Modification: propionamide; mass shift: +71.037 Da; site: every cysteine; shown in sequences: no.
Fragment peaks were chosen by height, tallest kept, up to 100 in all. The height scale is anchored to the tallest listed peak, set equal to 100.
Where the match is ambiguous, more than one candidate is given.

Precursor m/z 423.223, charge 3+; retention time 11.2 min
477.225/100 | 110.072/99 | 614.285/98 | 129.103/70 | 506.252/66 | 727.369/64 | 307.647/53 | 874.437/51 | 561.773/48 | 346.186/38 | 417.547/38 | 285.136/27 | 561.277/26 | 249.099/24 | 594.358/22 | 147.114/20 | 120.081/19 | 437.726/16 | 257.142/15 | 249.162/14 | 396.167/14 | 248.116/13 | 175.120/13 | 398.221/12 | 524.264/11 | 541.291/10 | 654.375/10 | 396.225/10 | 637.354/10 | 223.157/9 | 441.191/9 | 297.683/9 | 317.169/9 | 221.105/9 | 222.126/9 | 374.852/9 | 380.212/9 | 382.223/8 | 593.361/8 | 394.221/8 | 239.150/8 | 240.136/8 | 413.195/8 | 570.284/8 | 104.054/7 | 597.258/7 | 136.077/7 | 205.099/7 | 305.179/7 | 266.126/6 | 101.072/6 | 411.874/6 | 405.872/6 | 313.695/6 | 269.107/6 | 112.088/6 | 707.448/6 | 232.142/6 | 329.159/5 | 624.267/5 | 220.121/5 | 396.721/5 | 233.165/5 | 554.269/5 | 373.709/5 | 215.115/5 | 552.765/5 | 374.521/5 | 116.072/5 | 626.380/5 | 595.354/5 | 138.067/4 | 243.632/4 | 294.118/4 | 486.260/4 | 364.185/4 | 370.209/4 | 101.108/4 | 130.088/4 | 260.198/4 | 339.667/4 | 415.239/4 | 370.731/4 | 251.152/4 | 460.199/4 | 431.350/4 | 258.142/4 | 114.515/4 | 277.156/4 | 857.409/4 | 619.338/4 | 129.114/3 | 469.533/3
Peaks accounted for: 175.120 (y1 +R) | 232.142 (y2 +G) | 346.186 (y3 +N) | 477.225 (y4 +M) | 614.285 (y5 +H) | 307.647 (y5^2) | 727.369 (y6 +I) | 364.185 (y6^2) | 874.437 (y7 +F) | 437.726 (y7^2) | 506.252 (y8^2 +H) | 570.284 (y9^2 +Q) | 394.221 (b3 +KQH) | 541.291 (b4 +F) | 654.375 (b5 +I) | 396.225 (b6^2 +H) | 215.115 (y2-NH3) | 329.159 (y3-NH3) | 460.199 (y4-NH3) | 597.258 (y5-NH3) | 857.409 (y7-NH3) | 561.773 (y9-NH3^2) | 239.150 (b2-H2O) | 240.136 (b2-NH3) | 524.264 (b4-NH3) | 637.354 (b5-NH3) | 101.108 (a1) | 626.380 (a5) | 417.547 (prec-NH3^3) | 223.157 (int IH-CO) | 251.152 (int IH) | 257.142 (int HF-CO) | 266.126 (int QH) | 269.107 (int HM) | 285.136 (int HF) | 398.221 (int HFI) | 413.195 (int QHF) | 101.072 (Imm-Q) | 104.054 (Imm-M) | 110.072 (Imm-H) | 112.088 (Imm-R-NH3) | 120.081 (Imm-F) | 129.114 (Imm-R)
Possible identities:
1) KQHFIHMNGR (99%)
Mods: none
Molecular formula: C55H86N20O13S
Share of listed intensity explained: 68%
Bond coverage: 9 of 9
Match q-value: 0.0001
Neutral mass: 1266.647 Da
Order not fixed by the main ion series: none

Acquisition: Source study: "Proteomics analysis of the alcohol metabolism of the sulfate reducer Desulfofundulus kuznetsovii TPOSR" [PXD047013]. The sample was prepared from Desulfofundulus sp. TPOSR. Sample details: strain: TPOSR (DSM 110707); genome: GCF_011393055.1; material: cells; treatment: lactate (20 mM) as electron donor; time: mid-exponential phase. Digestion was done with trypsin. Instrument: Orbitrap Exploris 480 (fragmentation by HCD).